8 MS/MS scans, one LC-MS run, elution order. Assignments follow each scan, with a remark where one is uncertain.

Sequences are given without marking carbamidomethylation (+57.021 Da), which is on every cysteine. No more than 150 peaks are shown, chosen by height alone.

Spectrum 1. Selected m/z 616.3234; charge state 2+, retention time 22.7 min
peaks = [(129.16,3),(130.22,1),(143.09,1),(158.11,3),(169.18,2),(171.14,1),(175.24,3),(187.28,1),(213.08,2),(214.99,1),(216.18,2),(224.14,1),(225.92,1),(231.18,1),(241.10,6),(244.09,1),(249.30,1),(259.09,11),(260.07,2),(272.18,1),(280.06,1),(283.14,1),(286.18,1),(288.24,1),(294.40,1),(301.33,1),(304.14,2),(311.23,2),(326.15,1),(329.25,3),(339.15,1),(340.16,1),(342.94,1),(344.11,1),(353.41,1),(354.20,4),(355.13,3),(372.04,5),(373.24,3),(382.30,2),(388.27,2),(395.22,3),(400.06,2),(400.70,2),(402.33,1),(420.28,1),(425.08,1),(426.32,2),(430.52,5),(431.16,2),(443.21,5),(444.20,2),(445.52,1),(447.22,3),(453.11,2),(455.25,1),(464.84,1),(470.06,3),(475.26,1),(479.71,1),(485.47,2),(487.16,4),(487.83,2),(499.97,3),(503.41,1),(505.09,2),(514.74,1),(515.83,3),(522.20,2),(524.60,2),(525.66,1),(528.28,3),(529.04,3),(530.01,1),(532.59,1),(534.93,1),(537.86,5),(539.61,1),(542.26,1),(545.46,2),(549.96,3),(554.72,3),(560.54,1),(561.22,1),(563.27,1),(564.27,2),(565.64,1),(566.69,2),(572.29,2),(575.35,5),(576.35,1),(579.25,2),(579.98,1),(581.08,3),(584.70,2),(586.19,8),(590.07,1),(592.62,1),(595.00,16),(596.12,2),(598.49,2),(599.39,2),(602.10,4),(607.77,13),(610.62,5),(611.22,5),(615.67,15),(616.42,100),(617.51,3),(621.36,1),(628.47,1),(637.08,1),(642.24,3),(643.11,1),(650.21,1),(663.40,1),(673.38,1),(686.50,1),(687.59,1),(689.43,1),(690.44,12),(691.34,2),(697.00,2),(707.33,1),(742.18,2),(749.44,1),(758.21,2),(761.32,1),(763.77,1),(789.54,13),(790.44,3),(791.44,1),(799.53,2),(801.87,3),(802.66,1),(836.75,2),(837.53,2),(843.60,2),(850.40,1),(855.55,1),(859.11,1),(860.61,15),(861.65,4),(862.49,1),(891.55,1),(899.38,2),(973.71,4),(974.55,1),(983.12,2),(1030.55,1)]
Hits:
1. (carb)-NTLAVDKNSAR, probability 80%
Ion assignments:
- b1+, 158.11
- y1+, 175.24
- a2+, 231.18
- b2-H2O+, 241.10
- b2+, 259.09
- b3-H2O+, 354.20
- b3+, 372.04
- b4-NH3+, 426.32
- b4+, 443.21
- b4+ M+1, 444.20
- y4+, 447.22
- b5+, 542.26
- y5+, 575.35
- y5+ M+1, 576.35
- precursor-H2O++, 607.77
- y6-NH3+, 673.38
- y6+, 690.44
- y6+ M+1, 691.34
- y7+, 789.54
- y7+ M+1, 790.44
- y8+, 860.61
- y8+ M+1, 861.65
- b8+, 899.38
- y9+, 973.71
- y9+ M+1, 974.55

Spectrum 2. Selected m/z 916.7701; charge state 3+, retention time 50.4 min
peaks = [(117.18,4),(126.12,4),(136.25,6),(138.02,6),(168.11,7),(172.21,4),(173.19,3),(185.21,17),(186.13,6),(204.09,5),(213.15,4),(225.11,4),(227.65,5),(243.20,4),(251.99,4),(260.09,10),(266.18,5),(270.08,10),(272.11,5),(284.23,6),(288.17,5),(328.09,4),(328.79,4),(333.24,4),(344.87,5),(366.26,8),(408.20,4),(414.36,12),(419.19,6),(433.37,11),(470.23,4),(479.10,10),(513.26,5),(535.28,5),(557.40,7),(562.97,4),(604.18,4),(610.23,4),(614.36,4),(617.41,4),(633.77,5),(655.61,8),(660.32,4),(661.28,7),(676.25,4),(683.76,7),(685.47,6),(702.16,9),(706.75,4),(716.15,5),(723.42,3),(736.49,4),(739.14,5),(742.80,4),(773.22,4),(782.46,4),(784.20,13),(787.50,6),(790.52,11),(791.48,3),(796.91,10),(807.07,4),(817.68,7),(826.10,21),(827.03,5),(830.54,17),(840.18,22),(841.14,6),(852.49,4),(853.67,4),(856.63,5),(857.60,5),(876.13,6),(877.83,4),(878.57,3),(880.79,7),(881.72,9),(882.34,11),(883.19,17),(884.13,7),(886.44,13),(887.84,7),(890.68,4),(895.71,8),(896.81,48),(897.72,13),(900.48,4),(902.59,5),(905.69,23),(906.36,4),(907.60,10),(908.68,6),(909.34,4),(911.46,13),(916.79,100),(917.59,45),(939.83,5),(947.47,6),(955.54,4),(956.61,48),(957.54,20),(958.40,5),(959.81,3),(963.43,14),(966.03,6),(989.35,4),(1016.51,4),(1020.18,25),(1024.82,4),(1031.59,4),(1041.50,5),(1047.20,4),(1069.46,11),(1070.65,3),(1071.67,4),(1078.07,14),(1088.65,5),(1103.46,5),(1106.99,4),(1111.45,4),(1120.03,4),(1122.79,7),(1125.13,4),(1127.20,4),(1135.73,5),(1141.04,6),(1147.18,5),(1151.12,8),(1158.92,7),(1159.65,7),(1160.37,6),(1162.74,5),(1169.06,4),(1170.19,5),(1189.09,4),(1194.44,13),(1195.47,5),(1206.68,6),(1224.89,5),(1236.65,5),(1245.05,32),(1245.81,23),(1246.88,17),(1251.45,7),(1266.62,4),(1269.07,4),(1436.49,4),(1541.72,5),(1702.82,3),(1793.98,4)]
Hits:
1. VCTAYDIDGQ(deam)RFDHLPASQAAQQR, probability 70%
Ion assignments:
- imm Y, 136.25
- b2+, 260.09
- a3+, 333.24
- y3-NH3+ or b4-H2O+, 414.36
- y12++, 661.28
- y21+++, 796.91
- y22+++, 830.54
- b14++, 840.18
- b15++, 896.81
- y16++, 905.69
- y9+, 956.61
- y9+ M+1, 957.54
- y17++, 963.43
- y18++, 1020.18
- b18++, 1024.82
- y10+, 1069.46
- y10+ M+1, 1070.65
- b19++, 1088.65
- y21++, 1194.44
- y11+, 1206.68
- y22++, 1245.05

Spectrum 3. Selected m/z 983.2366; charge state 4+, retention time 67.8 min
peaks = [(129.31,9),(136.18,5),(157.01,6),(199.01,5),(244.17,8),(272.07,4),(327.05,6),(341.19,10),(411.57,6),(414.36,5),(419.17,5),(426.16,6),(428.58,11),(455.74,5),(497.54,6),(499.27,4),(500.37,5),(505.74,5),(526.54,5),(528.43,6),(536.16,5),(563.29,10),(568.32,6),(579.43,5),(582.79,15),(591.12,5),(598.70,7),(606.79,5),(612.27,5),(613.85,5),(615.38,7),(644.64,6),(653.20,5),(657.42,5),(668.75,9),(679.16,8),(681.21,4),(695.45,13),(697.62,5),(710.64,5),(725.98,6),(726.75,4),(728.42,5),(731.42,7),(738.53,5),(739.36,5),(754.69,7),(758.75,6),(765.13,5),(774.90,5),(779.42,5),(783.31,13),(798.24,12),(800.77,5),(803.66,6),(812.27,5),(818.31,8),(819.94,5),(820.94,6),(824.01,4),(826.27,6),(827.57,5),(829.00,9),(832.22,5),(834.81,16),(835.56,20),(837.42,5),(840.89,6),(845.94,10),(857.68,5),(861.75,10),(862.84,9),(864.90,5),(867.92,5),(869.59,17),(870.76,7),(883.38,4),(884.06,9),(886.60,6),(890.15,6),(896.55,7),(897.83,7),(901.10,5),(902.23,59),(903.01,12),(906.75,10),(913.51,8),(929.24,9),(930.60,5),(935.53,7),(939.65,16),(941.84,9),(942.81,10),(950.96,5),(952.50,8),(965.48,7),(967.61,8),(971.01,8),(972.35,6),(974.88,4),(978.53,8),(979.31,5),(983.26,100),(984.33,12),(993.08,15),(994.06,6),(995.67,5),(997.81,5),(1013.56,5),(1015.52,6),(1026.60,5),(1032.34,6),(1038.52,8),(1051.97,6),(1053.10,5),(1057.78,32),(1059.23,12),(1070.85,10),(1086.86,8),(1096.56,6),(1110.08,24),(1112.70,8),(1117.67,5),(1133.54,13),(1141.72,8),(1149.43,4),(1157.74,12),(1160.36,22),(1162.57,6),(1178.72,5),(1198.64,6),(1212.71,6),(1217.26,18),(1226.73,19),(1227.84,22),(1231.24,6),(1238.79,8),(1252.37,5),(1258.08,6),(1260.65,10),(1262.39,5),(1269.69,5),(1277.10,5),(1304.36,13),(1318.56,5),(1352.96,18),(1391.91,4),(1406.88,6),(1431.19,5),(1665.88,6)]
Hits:
1. KLVGVQIMQAGTPSSN(deam)GFEGSLYNPNDGKTYSGSVTPK, probability 55%
2. KLVGVQIMQAGTPSSNGFEGSLYN(deam)PNDGKTYSGSVTPK, probability 25%
3. KLVGVQIMQAGTPSSNGFEGSLYNPN(deam)DGKTYSGSVTPK, probability 10%
The fragments leave the site open.
Source protein: DUF2147 domain-containing protein (KEC54_13420, A0AAX3WLX7); Residues: 85-122; Taxon: Methylorubrum extorquens
Ion assignments, taking the likeliest candidate:
- imm Y, 136.18
- y2+, 244.17
- b3+, 341.19
- b9++, 499.27
- b11++ or y11++, 563.29
- b12++, 613.85
- y7-H2O+, 657.42
- b7+, 738.53
- b17++, 835.56
- b8+, 869.59
- b8+ M+1, 870.76
- y26+++, 902.23
- y9+, 939.65
- y19++ or b20-H2O++, 993.08
- y20++, 1057.78
- y23++, 1217.26
- b12+, 1226.73
- y24++, 1260.65
- y25++, 1304.36
- y26++, 1352.96

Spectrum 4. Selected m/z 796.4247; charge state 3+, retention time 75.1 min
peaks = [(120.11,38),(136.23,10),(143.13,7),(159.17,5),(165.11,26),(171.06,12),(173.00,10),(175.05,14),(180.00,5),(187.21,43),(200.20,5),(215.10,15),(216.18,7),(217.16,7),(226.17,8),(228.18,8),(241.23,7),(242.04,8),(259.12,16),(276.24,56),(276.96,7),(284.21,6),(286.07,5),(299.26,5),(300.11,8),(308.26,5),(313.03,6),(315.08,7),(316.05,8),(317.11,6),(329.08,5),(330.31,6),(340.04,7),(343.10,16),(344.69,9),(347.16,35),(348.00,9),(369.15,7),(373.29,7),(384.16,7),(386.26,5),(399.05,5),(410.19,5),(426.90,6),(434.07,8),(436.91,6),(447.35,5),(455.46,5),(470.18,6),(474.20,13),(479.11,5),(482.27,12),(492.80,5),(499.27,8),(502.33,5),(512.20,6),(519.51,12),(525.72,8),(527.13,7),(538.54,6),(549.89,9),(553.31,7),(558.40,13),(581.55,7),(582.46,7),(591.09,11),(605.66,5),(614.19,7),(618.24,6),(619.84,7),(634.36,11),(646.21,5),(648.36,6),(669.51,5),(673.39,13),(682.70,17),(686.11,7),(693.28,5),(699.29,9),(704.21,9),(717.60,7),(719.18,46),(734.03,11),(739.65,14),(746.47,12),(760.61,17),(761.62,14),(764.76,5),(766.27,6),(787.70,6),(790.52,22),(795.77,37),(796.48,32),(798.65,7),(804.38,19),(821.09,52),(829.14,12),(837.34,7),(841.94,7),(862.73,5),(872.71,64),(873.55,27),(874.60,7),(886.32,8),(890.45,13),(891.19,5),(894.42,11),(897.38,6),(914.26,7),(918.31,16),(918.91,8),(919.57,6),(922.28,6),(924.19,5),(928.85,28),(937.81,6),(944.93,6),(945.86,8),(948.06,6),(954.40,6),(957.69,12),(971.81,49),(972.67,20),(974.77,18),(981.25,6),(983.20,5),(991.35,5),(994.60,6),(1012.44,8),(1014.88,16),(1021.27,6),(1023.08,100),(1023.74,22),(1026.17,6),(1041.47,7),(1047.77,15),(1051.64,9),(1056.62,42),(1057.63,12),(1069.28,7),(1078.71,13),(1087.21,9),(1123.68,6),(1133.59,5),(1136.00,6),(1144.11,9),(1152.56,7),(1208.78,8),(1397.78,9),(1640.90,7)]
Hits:
1. FQAVN(deam)ADPKSEVNLLSQAVVTR, probability 75%
2. FQAVNADPKSEVN(deam)LLSQAVVTR, probability 10%
The fragments leave the site open.
Ion assignments, taking the likeliest candidate:
- imm F, 120.11
- y1+, 175.05
- b2-NH3+ or y2-NH3+, 259.12
- y2+ or b2+, 276.24
- b3+, 347.16
- y4+, 474.20
- y6+, 673.39
- y7+, 760.61
- precursor-H2O+++, 790.52
- y15++, 821.09
- y17++, 914.26
- b17++, 922.28
- b18++, 957.69
- y18++, 971.81
- y19++, 1021.27
- b20-H2O++ or y20-H2O++, 1047.77
- y20++ or b20++, 1056.62
- y15+, 1640.90

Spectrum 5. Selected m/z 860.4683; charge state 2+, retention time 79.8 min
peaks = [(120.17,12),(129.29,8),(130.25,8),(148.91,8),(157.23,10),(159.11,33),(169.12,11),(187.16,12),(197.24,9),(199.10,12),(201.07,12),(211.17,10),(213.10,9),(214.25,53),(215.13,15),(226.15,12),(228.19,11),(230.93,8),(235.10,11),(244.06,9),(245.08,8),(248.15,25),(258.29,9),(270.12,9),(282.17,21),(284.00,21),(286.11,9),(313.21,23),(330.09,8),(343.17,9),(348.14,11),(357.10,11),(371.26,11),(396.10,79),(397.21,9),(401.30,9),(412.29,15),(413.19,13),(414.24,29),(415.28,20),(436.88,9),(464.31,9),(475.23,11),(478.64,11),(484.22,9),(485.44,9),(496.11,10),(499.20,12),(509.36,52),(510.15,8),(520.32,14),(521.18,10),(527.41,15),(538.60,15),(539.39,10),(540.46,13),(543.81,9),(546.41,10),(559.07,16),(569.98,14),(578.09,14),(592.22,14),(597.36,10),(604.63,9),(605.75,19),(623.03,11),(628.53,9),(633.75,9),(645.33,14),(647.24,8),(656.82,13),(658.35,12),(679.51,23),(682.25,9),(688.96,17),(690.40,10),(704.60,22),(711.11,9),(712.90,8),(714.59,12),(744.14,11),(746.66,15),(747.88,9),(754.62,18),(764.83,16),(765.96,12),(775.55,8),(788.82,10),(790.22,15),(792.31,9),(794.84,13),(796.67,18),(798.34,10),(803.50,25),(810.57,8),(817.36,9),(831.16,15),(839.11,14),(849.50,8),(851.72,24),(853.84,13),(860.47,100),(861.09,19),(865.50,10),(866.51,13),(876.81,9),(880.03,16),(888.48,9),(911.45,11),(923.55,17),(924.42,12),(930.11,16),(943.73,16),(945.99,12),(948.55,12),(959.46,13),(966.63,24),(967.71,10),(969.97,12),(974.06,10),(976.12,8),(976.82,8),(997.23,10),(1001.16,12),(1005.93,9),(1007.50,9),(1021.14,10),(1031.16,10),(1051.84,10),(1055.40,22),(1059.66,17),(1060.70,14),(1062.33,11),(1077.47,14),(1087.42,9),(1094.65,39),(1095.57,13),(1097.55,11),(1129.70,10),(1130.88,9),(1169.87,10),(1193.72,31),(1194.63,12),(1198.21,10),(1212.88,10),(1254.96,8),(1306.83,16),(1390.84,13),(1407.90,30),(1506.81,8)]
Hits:
1. (carb)-AVVTLVQDGDGFKVTK, probability 90%
Mods: carbamylation on the N-terminus; Mass error: +1.0 ppm
Ion assignments:
- imm F, 120.17
- b2+, 214.25
- y2+, 248.15
- b3+, 313.21
- b4+, 414.24
- b5-H2O+, 509.36
- b5+, 527.41
- y6+, 679.51
- b7+, 754.62
- y15++, 803.50
- y9+, 966.63
- y9+ M+1, 967.71
- y10+, 1094.65
- y10+ M+1, 1095.57
- y11+, 1193.72
- y11+ M+1, 1194.63
- y12+, 1306.83
- y13+, 1407.90
- y14+, 1506.81

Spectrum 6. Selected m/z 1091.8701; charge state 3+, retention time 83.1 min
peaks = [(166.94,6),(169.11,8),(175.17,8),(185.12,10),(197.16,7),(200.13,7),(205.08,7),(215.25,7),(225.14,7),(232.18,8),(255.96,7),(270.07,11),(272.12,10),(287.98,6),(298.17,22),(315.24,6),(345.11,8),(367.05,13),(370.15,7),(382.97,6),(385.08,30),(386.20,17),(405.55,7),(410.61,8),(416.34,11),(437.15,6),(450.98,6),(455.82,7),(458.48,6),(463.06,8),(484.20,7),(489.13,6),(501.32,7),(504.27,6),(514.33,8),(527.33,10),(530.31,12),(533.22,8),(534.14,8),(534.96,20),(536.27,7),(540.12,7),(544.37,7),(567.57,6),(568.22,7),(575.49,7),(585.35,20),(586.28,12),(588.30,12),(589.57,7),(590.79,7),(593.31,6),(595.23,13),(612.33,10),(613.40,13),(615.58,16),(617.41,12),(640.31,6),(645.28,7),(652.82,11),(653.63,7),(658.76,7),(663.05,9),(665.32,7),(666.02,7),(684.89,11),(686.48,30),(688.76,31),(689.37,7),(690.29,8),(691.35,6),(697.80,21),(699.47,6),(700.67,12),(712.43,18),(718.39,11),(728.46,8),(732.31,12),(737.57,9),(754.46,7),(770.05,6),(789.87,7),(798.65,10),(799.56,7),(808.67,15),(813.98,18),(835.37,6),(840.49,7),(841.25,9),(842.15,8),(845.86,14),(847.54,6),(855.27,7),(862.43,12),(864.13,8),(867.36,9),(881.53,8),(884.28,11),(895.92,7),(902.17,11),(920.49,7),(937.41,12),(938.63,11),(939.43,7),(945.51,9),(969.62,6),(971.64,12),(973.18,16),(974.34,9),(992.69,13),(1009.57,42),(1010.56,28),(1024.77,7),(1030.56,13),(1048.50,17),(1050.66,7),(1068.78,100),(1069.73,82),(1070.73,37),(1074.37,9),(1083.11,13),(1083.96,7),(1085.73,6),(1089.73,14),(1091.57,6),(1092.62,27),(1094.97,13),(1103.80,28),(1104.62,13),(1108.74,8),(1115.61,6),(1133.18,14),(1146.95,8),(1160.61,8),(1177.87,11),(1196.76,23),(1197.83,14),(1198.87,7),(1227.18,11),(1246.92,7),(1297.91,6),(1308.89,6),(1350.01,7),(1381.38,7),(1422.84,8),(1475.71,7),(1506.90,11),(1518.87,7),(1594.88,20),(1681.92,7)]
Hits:
1. SNAPHGTSDAAPSEALSPAEWQPATLAAQALGR as its M+1 isotope, probability 85%
Mods: none; Source protein: Aminotransferase class I/II-fold pyridoxal phosphate-dependent enzyme (KEC54_15985, A0AAX3WBP1); Residues: 4-36; Taxon: Methylorubrum extorquens
Ion assignments:
- y1+, 175.17
- b2-NH3+, 185.12
- y2-NH3+, 215.25
- y2+, 232.18
- y4+, 416.34
- y9++, 450.98
- y11++, 534.96
- y5+, 544.37
- y6+, 615.58
- b7+, 665.32
- y7+, 686.48
- y16++, 840.49
- b18++, 845.86
- b9+, 867.36
- b19++, 881.53
- y17++, 884.28
- b10-H2O+, 920.49
- y10+, 971.64
- b11+, 1009.57
- b11+ M+1, 1010.56
- y11+, 1068.78
- y11+ M+1, 1069.73
- y12+, 1196.76
- y12+ M+1, 1197.83
- b16+, 1506.90

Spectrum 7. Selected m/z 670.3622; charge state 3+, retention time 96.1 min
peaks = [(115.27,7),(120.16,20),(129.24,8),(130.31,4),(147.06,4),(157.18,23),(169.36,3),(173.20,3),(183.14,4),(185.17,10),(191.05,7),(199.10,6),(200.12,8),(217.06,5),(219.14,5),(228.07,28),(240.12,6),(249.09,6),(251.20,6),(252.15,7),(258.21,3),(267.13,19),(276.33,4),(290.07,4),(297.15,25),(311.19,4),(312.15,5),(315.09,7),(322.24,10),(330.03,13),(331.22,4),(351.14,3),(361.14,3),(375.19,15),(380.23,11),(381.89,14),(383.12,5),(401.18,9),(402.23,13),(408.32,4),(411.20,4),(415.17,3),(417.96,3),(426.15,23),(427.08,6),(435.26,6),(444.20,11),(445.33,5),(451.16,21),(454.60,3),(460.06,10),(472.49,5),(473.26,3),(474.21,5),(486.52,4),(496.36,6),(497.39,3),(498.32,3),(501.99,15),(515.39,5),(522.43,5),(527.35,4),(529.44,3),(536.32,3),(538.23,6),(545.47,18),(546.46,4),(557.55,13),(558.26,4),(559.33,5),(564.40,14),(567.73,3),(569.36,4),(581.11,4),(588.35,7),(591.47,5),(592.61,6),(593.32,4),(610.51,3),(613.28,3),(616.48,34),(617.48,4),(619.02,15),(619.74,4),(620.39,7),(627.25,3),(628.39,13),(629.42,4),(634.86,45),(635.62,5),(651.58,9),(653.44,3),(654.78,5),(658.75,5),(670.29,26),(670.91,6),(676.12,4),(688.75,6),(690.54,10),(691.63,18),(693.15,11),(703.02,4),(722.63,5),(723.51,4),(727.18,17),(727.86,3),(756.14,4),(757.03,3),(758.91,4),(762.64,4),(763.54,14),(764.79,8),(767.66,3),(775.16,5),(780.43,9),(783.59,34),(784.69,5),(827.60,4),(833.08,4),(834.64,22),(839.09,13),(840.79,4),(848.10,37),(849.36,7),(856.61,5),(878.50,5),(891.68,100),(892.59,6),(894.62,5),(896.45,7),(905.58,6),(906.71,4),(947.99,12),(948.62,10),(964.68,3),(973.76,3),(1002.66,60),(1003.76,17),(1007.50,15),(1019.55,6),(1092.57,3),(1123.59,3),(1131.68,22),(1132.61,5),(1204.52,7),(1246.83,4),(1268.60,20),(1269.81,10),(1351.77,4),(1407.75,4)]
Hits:
1. (carb)-ALSELAIHEPAAFAAVVEK, probability 80%
Ion assignments:
- imm F, 120.16
- a2+, 200.12
- b2+, 228.07
- y2+, 276.33
- b3-H2O+, 297.15
- y3+, 375.19
- b4-H2O+, 426.15
- b4-H2O+ M+1, 427.08
- b4+, 444.20
- y10++, 501.99
- y5+, 545.47
- y5+ M+1, 546.46
- b5+ or y11-H2O++, 557.55
- y6+, 616.48
- y6+ M+1, 617.48
- b6+, 628.39
- b6+ M+1, 629.42
- y12++, 634.86
- y13++, 691.63
- y14++, 727.18
- y7+, 763.54
- y15++, 783.59
- y8+, 834.64
- y16-H2O++, 839.09
- y16++, 848.10
- b8+, 878.50
- y17++, 891.68
- y9+, 905.58
- y9+ M+1, 906.71
- y18++, 947.99
- y10+, 1002.66
- y10+ M+1, 1003.76
- b9+, 1007.50
- y11+, 1131.68
- y11+ M+1, 1132.61
- b12+, 1246.83
- y12+, 1268.60

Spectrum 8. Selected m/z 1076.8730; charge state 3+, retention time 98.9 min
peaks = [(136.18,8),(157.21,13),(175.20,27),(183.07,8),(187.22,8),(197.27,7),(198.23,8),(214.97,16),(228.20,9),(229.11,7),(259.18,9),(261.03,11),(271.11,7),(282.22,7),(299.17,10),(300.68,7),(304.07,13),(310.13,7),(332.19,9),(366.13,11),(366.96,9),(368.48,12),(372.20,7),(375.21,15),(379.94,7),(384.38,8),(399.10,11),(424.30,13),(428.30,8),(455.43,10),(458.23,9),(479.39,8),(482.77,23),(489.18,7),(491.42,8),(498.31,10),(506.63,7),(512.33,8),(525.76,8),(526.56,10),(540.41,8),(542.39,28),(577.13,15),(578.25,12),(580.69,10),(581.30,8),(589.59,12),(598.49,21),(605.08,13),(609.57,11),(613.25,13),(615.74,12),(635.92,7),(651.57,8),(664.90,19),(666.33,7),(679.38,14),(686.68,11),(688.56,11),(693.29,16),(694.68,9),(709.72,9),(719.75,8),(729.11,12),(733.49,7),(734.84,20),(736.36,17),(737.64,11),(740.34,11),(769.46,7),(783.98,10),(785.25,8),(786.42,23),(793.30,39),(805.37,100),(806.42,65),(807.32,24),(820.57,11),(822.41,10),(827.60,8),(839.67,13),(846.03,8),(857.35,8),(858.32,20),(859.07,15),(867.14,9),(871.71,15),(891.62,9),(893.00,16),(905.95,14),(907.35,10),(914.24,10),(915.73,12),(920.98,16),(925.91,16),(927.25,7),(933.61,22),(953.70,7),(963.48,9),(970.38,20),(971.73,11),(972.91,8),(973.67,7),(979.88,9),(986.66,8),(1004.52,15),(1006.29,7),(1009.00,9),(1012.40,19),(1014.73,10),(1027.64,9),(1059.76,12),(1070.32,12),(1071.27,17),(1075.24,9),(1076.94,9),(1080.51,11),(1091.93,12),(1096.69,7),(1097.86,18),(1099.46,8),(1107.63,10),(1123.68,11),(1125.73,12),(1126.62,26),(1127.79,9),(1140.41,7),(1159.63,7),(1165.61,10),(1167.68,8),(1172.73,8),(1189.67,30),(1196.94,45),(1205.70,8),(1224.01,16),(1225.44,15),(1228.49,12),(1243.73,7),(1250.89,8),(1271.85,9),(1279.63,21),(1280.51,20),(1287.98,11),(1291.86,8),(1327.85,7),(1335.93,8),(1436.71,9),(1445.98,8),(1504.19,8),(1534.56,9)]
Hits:
1. ITQDLRADVLAMEEAGIVIGQAQPMSDAER as its M+1 isotope, probability 99%
Mods: none; Source protein: Phosphomethylpyrimidine synthase (thiC, A0AAX3WLL3); Residues: 577-606; Taxon: Methylorubrum extorquens
Ion assignments:
- y1-H2O+, 157.21
- y1+, 175.20
- a2+, 187.22
- b2-H2O+, 197.27
- y2+, 304.07
- y3+, 375.21
- b4+, 458.23
- y5+, 577.13
- b13++, 729.11
- y15++, 786.42
- b14++, 793.30
- y7+, 805.37
- y7+ M+1, 806.42
- b17++, 914.24
- y8+, 933.61
- y9-H2O+, 986.66
- y9+, 1004.52
- b10+, 1125.73
- y11+, 1189.67
- b11+, 1196.94
- b12+, 1327.85

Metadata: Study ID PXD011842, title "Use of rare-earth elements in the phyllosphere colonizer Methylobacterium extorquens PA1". The sample was obtained from Methylorubrum extorquens PA1. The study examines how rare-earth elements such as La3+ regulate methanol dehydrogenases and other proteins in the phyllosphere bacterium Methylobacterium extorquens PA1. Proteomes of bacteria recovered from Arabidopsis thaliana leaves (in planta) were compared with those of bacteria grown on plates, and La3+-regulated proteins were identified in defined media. Sample conditions: strain: PA1; material: bacterial cells. The digest was prepared with trypsin. Fragmentation: HCD; instrument: Orbitrap Fusion. Low-resolution MS/MS; allow 0.5 m/z on fragment masses.